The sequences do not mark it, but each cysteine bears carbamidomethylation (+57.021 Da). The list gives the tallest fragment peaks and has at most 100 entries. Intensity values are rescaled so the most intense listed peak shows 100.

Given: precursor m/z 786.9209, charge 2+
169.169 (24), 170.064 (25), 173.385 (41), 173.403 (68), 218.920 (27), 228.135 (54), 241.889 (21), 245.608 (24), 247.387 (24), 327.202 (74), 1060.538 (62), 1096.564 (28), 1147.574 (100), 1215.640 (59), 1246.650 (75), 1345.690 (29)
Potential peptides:
1) VQVVSGGGSSVAEQLR (prob. 90%)
Calculated monoisotopic mass: 1571.8267 Da
Precursor mass error: +0.3 ppm
Intensity explained: 54%
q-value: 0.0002
Species: Ferrimicrobium acidiphilum
What each peak is:
228.135 b2
327.202 b3
1060.538 y11
1147.574 y12
1246.650 y13
1345.690 y14

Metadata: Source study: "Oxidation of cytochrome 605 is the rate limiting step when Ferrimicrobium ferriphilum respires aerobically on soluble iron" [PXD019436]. Sample from Ferrimicrobium acidiphilum DSM 19497. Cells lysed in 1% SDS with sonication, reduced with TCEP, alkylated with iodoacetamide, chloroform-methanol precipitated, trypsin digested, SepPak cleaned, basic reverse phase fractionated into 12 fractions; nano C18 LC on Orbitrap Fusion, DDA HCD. Conditions of this sample: run type: fraction series; strain: DSM 19497; material: cells; fraction: basic reverse phase fraction 07. Protease used: trypsin. The measurements used Orbitrap Fusion as the mass spectrometer and HCD for fragmentation.